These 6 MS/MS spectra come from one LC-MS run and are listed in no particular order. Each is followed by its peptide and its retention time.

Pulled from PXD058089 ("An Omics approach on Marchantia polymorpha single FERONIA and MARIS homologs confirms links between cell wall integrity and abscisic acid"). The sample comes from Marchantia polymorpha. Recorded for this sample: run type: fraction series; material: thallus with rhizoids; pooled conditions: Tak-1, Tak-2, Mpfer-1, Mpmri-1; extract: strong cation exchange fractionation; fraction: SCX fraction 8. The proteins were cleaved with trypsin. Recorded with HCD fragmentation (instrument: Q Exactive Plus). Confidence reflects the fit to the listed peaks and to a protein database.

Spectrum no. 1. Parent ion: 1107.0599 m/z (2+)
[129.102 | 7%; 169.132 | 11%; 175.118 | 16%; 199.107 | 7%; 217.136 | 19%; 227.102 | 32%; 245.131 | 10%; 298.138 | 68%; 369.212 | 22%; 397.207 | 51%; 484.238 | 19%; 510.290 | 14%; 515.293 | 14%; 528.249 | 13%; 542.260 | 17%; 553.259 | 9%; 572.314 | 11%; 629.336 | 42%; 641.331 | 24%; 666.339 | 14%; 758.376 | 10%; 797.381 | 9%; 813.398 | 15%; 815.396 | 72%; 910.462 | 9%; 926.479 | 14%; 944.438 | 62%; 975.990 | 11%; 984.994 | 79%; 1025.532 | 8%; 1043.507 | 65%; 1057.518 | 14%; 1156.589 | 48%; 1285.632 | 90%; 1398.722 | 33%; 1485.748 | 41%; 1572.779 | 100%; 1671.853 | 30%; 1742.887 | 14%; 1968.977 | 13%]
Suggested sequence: IMPEAVSSIEIVEGEGGPGSVR
Est. probability: 0.99
Alternative assignments: -
Fragment assignments:
1572.779 y16
1285.632 y13
984.994 y20^2
815.396 b8
298.138 int PEA
1043.507 y11
944.438 y10
397.207 int PEAV
1156.589 y12
629.336 y7
1485.748 y15
1398.722 b13
227.102 int PE
1671.853 y17
641.331 b6
484.238 int PEAVS
217.136 a2
542.260 b5
175.118 y1
515.293 y5
1057.518 b10
1742.887 y18
1968.977 y20
975.990 y20-H2O^2
572.314 y6
758.376 y8
245.131 b2
910.462 b9-H2O
797.381 b8-H2O
199.107 int PE-CO
RT (min): 84.2

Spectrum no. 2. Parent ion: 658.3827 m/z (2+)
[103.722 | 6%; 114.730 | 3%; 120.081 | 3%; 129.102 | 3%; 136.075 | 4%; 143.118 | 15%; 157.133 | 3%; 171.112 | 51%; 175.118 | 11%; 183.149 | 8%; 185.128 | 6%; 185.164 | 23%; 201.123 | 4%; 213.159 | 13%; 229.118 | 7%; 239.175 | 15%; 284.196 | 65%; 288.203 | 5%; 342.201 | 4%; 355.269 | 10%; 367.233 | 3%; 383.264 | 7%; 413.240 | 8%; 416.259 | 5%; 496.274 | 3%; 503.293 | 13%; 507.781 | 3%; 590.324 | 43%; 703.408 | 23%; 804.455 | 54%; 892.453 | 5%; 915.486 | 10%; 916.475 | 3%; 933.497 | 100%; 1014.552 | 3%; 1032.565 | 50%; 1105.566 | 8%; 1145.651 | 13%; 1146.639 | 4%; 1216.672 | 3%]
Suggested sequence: VALVETLSSQIR
Est. probability: 0.99
Alternative assignments: -
Fragment assignments:
933.497 y8
284.196 b3
804.455 y7
171.112 b2
1032.565 y9
590.324 y5
185.164 int LV-CO
703.408 y6
143.118 a2
503.293 y4
1145.651 y10
213.159 int LV
175.118 y1
915.486 y8-H2O
355.269 a4
413.240 int ALVE
383.264 b4
229.118 int VE
185.128 int AL
288.203 y2
416.259 y3
201.123 int LS
342.201 int LVE
916.475 y8-NH3
507.781 y9-H2O^2
1014.552 y9-H2O
157.133 int AL-CO
RT (min): 79.3

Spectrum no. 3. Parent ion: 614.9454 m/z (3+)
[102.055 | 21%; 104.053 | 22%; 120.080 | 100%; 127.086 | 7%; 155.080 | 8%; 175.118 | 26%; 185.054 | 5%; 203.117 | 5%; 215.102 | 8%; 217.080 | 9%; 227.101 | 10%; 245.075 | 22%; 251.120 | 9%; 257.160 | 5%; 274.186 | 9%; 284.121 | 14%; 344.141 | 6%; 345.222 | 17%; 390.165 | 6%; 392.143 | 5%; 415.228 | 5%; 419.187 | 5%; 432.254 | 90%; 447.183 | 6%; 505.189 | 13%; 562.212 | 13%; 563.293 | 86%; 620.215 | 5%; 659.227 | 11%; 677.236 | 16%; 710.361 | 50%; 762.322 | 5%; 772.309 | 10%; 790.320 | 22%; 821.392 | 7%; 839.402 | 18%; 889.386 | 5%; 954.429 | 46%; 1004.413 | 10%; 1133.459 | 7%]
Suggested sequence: GPEYDDLVDEFMSAVR
Est. probability: 0.99
Alternative assignments: -
Fragment assignments:
120.080 imm. F
432.254 y4
563.293 y5
710.361 y6
954.429 y8
175.118 y1
245.075 int DE
104.053 imm. M
790.320 b7
102.055 imm. E
839.402 y7
345.222 y3
677.236 b6
284.121 b3
562.212 b5
505.189 int PEYD
659.227 b6-H2O
227.101 int PE
772.309 b7-H2O
1004.413 b9
274.186 y2
217.080 int DE-CO
155.080 b2
215.102 int VD
127.086 a2
1133.459 b10
821.392 y7-H2O
447.183 b4
344.141 int DDL
390.165 int PEY
889.386 b8
620.215 int PEYDD
419.187 a4
392.143 int DEF
257.160 y2-NH3
762.322 a7
415.228 y4-NH3
RT (min): 97.8

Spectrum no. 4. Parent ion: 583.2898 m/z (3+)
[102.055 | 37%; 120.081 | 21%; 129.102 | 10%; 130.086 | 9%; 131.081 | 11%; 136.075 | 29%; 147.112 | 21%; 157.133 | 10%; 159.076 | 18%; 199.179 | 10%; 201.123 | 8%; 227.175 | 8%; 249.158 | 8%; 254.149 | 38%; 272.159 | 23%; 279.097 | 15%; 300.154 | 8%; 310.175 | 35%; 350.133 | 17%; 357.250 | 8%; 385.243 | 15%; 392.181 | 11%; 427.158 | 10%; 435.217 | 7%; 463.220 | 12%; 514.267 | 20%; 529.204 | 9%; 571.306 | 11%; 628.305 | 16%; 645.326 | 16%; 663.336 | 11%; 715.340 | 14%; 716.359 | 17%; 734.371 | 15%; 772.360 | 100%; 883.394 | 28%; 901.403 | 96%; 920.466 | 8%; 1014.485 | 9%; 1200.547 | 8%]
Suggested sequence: ASLLYDAIEGSNGFYK
Est. probability: 0.99
Alternative assignments: -
Fragment assignments:
772.360 y7
901.403 y8
254.149 b3-H2O
102.055 imm. E
310.175 y2
136.075 imm. Y
883.394 y8-H2O
272.159 b3
147.112 y1
120.081 imm. F
514.267 y4
159.076 b2
716.359 b7-H2O
350.133 int YDA
645.326 b6-H2O
628.305 y5
734.371 b7
385.243 b4
279.097 int YD
715.340 y6
463.220 int LYDA
392.181 int LYD
131.081 a2
663.336 b6
129.102 y1-H2O
199.179 int LL-CO
130.086 y1-NH3
1014.485 y9
1200.547 y11
201.123 int SL
300.154 int DAI
227.175 int LL
357.250 a4
RT (min): 87.2

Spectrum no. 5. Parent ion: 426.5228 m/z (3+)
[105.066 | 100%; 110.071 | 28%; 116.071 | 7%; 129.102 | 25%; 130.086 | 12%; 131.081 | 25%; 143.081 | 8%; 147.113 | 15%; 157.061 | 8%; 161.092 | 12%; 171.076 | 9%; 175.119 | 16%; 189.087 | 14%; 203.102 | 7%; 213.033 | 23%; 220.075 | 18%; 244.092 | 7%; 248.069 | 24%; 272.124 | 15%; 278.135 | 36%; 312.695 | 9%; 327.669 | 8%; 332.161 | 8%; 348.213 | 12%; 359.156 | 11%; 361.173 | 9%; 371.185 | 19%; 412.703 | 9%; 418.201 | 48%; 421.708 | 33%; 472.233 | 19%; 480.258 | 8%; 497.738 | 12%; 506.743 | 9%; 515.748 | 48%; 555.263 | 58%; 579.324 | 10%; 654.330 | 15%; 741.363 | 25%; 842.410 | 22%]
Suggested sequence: SC(cam)STTSVHGGER
Est. probability: 0.99
Alternative assignments: -
Fragment assignments:
555.263 y5
418.201 y4
515.748 y10^2
278.135 y5^2
421.708 y8^2
110.071 imm. H
741.363 y7
248.069 b2
842.410 y8
472.233 y9^2
371.185 y7^2
220.075 a2
175.119 y1
654.330 y6
189.087 int ST
161.092 int ST-CO
171.076 int ST-H2O
506.743 y10-H2O^2
412.703 y8-H2O^2
327.669 y6^2
244.092 int GGE
203.102 int TT
RT (min): 6.1

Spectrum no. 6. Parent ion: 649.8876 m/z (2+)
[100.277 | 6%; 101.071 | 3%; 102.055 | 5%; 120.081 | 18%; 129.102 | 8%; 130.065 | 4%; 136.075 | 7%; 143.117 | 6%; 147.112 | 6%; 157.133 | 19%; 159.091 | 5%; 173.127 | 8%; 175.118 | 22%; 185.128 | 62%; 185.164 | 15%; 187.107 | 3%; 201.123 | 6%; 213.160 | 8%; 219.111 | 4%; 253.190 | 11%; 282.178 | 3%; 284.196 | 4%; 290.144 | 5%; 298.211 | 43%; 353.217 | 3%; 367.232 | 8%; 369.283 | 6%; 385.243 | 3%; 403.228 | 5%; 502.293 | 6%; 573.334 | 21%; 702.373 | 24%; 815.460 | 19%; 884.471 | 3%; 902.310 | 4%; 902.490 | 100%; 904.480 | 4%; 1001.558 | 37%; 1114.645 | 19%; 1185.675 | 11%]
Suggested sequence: IALVSLEAVIDR
Est. probability: 0.99
Alternative assignments: -
Fragment assignments:
902.490 y8
185.128 b2
298.211 b3
1001.558 y9
702.373 y6
175.118 y1
573.334 y5
1114.645 y10
157.133 a2
815.460 y7
185.164 int LV-CO
1185.675 y11
213.160 int LV
173.127 int SL-CO
201.123 int SL
502.293 y4
403.228 y3
102.055 imm. E
290.144 y2
284.196 int ALV
884.471 y8-H2O
187.107 int VS
RT (min): 90.3